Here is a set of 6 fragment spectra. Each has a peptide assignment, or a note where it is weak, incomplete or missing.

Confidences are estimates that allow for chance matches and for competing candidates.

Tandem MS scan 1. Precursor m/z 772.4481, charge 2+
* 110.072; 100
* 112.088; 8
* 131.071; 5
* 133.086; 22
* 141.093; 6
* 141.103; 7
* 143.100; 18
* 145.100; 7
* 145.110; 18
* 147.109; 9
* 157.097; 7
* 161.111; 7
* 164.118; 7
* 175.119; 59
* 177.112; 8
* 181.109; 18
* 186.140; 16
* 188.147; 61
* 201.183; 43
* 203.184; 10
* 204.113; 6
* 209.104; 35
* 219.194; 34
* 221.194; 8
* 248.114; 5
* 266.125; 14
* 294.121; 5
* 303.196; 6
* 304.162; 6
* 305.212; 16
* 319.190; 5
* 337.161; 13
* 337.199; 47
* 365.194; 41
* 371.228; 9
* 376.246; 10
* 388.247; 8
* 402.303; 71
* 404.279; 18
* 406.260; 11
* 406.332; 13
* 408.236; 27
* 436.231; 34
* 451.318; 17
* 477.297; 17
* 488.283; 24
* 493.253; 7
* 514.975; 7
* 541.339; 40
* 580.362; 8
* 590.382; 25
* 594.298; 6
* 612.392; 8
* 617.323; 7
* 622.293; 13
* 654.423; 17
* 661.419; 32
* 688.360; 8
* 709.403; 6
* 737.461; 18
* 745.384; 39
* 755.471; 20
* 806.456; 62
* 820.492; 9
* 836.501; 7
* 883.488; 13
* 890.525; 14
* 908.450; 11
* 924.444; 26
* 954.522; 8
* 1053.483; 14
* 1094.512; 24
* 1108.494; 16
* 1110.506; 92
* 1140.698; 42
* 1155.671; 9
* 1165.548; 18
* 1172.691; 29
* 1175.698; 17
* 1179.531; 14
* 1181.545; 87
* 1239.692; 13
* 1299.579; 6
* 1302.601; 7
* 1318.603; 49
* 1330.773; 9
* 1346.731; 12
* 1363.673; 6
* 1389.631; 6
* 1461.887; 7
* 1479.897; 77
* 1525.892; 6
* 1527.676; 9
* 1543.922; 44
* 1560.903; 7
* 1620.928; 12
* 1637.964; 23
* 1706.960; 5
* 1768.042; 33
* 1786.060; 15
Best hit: (+304.21)-TALAPSTM(+15.99)K(+304.21) [0.60]
Annotation:
451.318	y1
883.488	y5
954.522	y6
406.260	b1
477.297	b2
590.382	b3
661.419	b4
890.525	y6-CH4SO
305.212	cleaved tag

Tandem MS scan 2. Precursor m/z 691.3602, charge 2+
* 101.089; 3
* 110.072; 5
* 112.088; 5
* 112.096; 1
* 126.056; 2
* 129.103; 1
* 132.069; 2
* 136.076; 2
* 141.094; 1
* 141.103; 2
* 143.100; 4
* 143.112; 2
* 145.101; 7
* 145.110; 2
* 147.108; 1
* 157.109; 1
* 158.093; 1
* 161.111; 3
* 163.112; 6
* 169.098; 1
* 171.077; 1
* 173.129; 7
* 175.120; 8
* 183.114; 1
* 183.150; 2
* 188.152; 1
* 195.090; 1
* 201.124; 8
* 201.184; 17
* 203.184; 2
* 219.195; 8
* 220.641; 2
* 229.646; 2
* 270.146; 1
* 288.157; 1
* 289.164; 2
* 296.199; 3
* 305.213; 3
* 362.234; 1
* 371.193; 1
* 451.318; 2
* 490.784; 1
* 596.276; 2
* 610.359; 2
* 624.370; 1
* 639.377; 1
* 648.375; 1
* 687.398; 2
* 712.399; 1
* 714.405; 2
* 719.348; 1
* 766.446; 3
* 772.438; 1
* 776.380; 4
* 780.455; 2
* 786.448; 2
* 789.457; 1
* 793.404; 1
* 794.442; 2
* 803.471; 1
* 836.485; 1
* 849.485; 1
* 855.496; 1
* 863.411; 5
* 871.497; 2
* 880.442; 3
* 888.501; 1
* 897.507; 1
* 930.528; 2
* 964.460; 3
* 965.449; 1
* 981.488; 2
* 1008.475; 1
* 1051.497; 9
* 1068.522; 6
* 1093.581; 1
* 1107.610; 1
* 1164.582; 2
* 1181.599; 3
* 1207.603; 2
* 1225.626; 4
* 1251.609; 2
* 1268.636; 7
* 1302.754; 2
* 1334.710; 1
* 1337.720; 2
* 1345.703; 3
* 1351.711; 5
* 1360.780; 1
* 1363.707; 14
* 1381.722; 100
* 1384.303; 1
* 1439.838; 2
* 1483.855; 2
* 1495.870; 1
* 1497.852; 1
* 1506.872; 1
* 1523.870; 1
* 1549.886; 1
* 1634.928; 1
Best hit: ISISTSGGSFRNR [0.99]
Residues the ladder does not order: G7-R11
Annotation:
175.120	y1
289.164	y2
793.404	y7
880.442	y8
981.488	y9
1068.522	y10
1181.599	y11
1268.636	y12
201.124	b2
1093.581	b11
1207.603	b12
157.109	y1-H2O
158.093	y1-NH3
776.380	y7-NH3
863.411	y8-NH3
964.460	y9-NH3
1051.497	y10-NH3
1164.582	y11-NH3
1251.609	y12-NH3
183.114	b2-H2O
296.199	b3-H2O
173.129	a2
1381.722	prec
270.146	internal SIS-H2O
288.157	internal SIS
112.088	imm(R-NH3)

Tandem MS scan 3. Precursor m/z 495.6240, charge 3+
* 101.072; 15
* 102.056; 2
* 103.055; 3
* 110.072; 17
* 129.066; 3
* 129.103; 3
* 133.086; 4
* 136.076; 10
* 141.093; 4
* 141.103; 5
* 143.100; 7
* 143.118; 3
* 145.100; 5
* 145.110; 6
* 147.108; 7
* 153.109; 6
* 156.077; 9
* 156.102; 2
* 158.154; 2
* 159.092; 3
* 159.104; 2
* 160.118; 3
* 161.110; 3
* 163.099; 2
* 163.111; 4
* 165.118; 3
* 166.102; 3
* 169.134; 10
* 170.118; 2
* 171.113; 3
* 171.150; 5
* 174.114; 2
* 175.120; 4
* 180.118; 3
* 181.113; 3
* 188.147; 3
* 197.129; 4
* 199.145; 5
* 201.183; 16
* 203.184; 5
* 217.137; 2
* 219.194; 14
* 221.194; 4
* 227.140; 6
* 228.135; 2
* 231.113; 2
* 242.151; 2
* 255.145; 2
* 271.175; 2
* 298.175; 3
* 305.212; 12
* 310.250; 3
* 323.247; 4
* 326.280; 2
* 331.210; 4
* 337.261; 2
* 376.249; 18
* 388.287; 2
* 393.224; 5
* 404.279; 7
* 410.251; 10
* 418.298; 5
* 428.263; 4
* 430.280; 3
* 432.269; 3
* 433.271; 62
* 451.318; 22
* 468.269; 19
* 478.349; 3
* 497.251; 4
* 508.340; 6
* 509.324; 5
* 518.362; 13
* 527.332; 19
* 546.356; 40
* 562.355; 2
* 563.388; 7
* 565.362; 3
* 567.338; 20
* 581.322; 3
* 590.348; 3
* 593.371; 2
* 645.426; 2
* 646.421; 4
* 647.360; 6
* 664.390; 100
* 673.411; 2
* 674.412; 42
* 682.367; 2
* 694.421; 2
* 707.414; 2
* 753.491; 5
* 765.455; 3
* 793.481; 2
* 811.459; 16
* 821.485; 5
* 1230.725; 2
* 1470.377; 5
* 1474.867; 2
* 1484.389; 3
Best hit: (+304.21)-AGLQFPVGRVH [0.99]
Residues the ladder does not order: G8-R9
Annotation:
156.077	y1
255.145	y2
468.269	y4
567.338	y5
664.390	y6
811.459	y7
376.249	b1
433.271	b2
546.356	b3
674.412	b4
821.485	b5
1230.725	b9
647.360	y6-NH3
518.362	a3
646.421	a4
143.118	internal GL-CO
169.134	internal PV-CO
171.113	internal GL
197.129	internal PV
242.151	internal LQ
410.251	internal PVGR
509.324	internal PVGRV
101.072	imm(Q)
110.072	imm(H)
305.212	cleaved tag

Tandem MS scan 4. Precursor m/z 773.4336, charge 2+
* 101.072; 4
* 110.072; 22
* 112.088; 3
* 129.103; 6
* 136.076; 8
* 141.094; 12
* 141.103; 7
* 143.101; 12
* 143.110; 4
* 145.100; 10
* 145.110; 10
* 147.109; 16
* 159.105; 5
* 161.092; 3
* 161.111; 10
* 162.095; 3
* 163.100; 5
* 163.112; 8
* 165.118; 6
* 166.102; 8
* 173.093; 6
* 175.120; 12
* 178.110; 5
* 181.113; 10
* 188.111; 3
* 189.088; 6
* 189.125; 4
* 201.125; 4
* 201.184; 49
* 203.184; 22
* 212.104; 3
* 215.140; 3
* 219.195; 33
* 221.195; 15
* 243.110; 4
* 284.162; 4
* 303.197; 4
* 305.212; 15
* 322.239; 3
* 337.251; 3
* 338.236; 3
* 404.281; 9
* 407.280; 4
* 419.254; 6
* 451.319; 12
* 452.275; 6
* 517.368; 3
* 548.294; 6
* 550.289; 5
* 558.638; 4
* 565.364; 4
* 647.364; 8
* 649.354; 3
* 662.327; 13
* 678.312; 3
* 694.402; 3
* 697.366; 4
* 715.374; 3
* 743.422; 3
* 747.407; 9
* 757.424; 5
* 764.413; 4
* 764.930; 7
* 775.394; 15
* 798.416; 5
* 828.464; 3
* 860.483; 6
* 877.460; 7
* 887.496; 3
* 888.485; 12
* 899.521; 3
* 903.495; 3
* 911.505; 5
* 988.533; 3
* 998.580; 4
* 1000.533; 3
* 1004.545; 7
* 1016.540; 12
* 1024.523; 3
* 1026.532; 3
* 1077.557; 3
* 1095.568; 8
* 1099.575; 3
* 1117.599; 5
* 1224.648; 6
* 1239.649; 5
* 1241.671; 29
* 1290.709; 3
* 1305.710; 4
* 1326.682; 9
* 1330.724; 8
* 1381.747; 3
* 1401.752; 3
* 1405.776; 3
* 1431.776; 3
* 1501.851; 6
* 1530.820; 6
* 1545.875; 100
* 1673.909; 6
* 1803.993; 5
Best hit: (+304.21)-NEVTEFAK(+304.21) [0.75]
Annotation:
451.319	y1
899.521	y5
998.580	y6
419.254	b1
548.294	b2
647.364	b3
877.460	b5
1024.523	b6
1095.568	b7
1077.557	b7-H2O
764.930	prec-NH3++
1545.875	prec
305.212	cleaved tag

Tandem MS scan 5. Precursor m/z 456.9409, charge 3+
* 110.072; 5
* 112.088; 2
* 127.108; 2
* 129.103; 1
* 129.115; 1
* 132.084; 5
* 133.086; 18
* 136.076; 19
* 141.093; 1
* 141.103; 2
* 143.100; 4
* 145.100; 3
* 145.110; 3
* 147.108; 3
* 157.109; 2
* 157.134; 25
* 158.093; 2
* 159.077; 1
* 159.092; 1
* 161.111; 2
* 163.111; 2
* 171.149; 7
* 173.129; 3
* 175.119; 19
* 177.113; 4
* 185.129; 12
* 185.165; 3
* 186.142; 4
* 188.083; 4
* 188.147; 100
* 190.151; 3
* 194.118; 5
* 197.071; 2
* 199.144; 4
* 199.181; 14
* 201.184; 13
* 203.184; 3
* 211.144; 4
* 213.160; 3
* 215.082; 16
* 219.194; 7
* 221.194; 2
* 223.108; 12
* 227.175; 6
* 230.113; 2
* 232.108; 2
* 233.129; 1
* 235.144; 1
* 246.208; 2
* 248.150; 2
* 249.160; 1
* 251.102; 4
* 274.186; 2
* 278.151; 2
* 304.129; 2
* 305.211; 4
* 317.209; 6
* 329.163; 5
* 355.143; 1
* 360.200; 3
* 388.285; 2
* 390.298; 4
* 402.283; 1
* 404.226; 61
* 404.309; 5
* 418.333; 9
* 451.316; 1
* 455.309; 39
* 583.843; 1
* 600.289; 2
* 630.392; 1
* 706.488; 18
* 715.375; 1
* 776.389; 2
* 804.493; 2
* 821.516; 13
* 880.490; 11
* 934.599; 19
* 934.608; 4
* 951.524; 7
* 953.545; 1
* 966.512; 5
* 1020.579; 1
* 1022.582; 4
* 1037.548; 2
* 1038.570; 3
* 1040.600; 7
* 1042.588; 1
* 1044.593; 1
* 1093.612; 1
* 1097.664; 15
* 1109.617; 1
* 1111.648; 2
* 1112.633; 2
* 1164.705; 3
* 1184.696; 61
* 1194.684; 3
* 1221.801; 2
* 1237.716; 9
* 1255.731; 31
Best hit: LASYLDK(+304.21)VR [0.99]
Residues the ladder does not order: none
Annotation:
175.119	y1
274.186	y2
706.488	y3
821.516	y4
934.599	y5
1097.664	y6
1184.696	y7
1255.731	y8
185.129	b2
157.109	y1-H2O
158.093	y1-NH3
804.493	y4-NH3
583.843	y7-H2O++
1237.716	y8-H2O
157.134	a2
112.088	imm(R-NH3)
129.115	imm(R)
136.076	imm(Y)
305.211	cleaved tag

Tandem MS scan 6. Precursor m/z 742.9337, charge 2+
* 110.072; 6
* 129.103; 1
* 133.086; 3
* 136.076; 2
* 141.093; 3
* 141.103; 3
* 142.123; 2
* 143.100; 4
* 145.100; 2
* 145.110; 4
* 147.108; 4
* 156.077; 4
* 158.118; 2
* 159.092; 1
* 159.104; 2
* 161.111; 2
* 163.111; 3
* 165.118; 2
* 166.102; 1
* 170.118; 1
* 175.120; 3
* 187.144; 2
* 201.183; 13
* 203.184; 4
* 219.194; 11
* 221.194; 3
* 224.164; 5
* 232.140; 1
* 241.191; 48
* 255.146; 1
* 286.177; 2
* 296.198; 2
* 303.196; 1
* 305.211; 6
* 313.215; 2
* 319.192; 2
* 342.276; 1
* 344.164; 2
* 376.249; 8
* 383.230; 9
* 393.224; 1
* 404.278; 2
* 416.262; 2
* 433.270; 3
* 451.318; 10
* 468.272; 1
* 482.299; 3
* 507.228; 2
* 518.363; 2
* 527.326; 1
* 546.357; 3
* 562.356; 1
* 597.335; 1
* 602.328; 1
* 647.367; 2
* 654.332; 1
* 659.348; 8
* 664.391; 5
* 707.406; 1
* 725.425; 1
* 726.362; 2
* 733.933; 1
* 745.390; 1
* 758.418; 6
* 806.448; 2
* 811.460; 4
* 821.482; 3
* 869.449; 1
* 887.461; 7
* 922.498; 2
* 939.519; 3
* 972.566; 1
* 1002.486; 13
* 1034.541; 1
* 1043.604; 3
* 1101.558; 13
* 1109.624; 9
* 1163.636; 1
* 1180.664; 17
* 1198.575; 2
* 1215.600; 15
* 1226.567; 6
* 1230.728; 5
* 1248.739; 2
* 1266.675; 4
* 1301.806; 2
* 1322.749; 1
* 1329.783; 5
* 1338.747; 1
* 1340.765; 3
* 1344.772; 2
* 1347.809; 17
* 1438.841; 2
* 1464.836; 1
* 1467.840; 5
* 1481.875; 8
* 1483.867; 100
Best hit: (+304.21)-AGLQFPVGRVH [0.90]
Residues the ladder does not order: P6-V7, G8-R9
Annotation:
156.077	y1
255.146	y2
468.272	y4
664.391	y6
811.460	y7
939.519	y8
1109.624	y10
376.249	b1
433.270	b2
546.357	b3
821.482	b5
1230.728	b9
1329.783	b10
647.367	y6-NH3
922.498	y8-NH3
518.363	a3
1301.806	a10
733.933	prec-H2O++
110.072	imm(H)
305.211	cleaved tag

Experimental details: In terms of species, the sample is from Homo sapiens. Digestion: trypsin. These spectra were measured on Q Exactive. The peak lists were processed by MaxQuant, which moves fragments of known charge to their 1+ m/z.